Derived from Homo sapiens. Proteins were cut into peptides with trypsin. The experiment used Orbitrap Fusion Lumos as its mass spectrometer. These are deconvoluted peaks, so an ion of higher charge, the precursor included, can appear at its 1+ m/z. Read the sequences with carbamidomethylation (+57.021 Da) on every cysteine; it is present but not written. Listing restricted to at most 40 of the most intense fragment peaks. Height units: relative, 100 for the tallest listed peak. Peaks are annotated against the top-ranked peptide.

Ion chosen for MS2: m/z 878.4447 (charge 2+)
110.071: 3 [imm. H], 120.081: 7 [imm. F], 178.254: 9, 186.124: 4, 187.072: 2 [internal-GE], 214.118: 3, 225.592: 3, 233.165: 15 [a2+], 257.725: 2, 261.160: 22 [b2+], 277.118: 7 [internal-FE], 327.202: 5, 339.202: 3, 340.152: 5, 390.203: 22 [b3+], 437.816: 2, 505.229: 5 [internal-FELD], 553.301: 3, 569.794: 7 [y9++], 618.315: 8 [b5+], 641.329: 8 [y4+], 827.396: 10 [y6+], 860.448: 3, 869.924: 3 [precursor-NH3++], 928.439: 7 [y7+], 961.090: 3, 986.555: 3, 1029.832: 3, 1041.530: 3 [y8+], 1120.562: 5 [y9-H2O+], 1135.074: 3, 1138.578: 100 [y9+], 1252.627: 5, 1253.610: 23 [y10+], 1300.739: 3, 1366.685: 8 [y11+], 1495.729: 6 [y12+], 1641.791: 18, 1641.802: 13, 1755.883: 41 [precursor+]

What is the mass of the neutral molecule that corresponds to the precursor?
1754.875 Da, where the mass equals 2 times (m/z − 1.00728).

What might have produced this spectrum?
LFELDPLTGEWHYK(+8) (prob. 99%)

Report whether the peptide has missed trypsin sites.
No missed sites.

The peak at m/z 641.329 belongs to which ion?
m/z 641.329 is assigned as y4+, that is, the last 4 residues (WHYK), charge 1+.

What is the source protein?
Oxysterol-binding protein-related protein 8 (OSBPL8, Q9BZF1), residues 731 to 744.